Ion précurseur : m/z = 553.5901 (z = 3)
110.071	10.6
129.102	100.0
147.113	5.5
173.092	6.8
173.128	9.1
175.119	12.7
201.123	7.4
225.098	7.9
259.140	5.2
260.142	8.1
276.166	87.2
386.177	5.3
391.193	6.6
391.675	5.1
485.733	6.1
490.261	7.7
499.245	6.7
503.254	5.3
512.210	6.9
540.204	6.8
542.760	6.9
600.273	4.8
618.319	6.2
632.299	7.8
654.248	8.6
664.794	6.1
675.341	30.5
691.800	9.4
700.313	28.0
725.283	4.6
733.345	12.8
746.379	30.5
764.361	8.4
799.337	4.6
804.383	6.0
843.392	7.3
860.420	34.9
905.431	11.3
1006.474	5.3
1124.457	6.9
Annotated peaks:
ion	m/z
y1	175.119
y2	276.166
y3	391.193
y4	490.261
y5	618.319
y6	675.341
y7	746.379
y8	860.420
y9++	499.245
y10++	542.760
y11++	600.273
y12++	664.794
y13++	700.313
y14++	764.361
b2	260.142
b7	799.337
y2-NH3	259.140
y8-NH3	843.392
y13-NH3++	691.800
int. SH	225.098
immonium H	110.071
Hits:
- MKAEN(deam)SHNAGQVDTR - 99%
Elemental formula: C65H107N23O26S
Source protein: Ankyrin repeat and KH domain-containing protein 1 (ANKHD1, Q8IWZ3)
Precursor neutral mass: 1657.748 Da
Order not shown by the fragments: none

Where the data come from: The sample comes from Homo sapiens. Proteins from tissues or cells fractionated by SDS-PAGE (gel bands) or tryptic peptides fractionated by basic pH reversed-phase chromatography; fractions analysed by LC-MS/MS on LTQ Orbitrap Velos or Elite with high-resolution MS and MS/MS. Experimental condition: clinical group: histologically normal; time: adult; material: testis; extract: basic reversed-phase peptide fractionation; method: basic reversed-phase fractionation, LTQ Orbitrap Elite; fraction: 11. The digesting enzyme was trypsin. Fragmentation | HCD.